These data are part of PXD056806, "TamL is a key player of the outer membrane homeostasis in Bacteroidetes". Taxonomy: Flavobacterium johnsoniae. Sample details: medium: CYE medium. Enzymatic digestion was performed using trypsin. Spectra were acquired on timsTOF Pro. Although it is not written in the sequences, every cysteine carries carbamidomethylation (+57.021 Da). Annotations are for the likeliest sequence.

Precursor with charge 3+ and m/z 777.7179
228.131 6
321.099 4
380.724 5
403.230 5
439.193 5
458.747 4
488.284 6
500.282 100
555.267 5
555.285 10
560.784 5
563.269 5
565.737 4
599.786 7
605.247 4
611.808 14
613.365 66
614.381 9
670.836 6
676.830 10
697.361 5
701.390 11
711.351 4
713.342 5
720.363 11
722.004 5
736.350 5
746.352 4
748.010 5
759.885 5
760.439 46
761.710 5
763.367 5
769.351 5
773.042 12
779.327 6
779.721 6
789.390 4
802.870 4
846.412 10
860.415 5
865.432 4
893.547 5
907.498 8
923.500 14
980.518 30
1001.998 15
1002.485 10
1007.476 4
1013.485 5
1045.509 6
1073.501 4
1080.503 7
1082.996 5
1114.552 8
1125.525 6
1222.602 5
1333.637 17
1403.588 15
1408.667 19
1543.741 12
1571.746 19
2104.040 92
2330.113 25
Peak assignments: 403.230 (y3 +LDR); 500.282 (y4 +P); 613.365 (y5 +L); 760.439 (y6 +F); 380.724 (y6++); 923.500 (y7 +Y); 980.518 (y8 +G); 555.285 (y9++ +E); 1001.998 (y18++); 2104.040 (y19 +T); 228.131 (b2 +NI); 907.498 (b9); 1222.602 (b12 +EGE); 611.808 (b12++); 1408.667 (b14 +EG); 1571.746 (b15 +Y); 789.390 (y14-NH3++); 720.363 (b7-NH3); 1333.637 (b13-H2O); 1543.741 (a15)
Best match: NITSIAHGIEGEEGYFLPLDR
Posterior probability: 90%
Other candidates: none in contention
Chemical formula: C104H159N27O34; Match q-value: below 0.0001; Protein: SusC-like TonB-dependent receptor (Fjoh_1314, A5FKB8); Observed mass: 2330.132 Da; Stretches of unproven order: N1-I2, S4-I9, E10-E12, L19-R21